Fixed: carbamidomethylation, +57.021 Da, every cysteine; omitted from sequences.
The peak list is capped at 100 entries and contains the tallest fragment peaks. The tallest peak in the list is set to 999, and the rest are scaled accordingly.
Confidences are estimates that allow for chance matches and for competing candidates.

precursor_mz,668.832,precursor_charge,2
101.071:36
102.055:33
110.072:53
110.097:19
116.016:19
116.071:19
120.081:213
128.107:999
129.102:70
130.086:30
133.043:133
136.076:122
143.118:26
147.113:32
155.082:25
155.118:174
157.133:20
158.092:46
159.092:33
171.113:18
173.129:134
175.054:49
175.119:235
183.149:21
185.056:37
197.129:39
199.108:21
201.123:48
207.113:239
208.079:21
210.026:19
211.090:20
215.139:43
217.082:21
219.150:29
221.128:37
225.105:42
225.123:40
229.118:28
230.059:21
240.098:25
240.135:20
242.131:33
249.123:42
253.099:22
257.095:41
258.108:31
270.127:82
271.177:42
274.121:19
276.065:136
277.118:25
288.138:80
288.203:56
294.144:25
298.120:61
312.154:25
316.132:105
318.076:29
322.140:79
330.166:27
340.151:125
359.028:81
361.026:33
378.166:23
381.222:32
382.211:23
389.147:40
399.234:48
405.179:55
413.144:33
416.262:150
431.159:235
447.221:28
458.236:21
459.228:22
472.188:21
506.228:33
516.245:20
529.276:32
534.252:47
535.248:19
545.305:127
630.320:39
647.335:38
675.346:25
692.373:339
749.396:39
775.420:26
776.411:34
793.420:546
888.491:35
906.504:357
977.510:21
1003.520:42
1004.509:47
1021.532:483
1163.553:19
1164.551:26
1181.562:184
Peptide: [+42.0106]-LCDLTFEQIR
Confidence: secure
Modified residues: acetylation on the N-terminus
Theoretical neutral mass: 1335.6493 Da
Matched intensity: 69%
Protein match: Glycerophosphodiester phosphodiesterase 1 (GDE1, Q9NZC3)
Taxon: Homo sapiens
Measured neutral mass: 1335.649 Da
Order not fixed by the main ion series: none
Peak annotations: 175.12 -> y1; 288.20 -> y2; 416.26 -> y3; 545.31 -> y4; 692.37 -> y5; 793.42 -> y6; 906.50 -> y7; 1021.53 -> y8; 1181.56 -> y9; 316.13 -> b2; 431.16 -> b3; 158.09 -> y1-NH3; 271.18 -> y2-NH3; 399.23 -> y3-NH3; 675.35 -> y5-NH3; 888.49 -> y7-H2O; 1003.52 -> y8-H2O; 1004.51 -> y8-NH3; 1163.55 -> y9-H2O; 298.12 -> b2-H2O; 128.11 -> a1; 288.14 -> a2; 197.13 -> LT-H2O internal; 201.12 -> DL-CO internal; 215.14 -> LT internal; 221.13 -> TF-CO internal; 229.12 -> DL internal; 240.10 -> EQ-H2O internal; 249.12 -> TF internal; 258.11 -> EQ internal; 276.07 -> CD internal; 277.12 -> FE internal; 312.15 -> DLT-H2O internal; 330.17 -> DLT internal; 378.17 -> TFE internal; 389.15 -> CDL internal; 405.18 -> FEQ internal; 506.23 -> TFEQ internal; 101.07 -> Q immonium; 102.06 -> E immonium; 120.08 -> F immonium; 133.04 -> C(cam) immonium; 1164.55 -> y9-H2O 13C

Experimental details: The biological source of the sample is Homo sapiens. Conditions of this sample: material: ejaculated spermatozoa. Digestion protease: trypsin. Fragmentation used: HCD.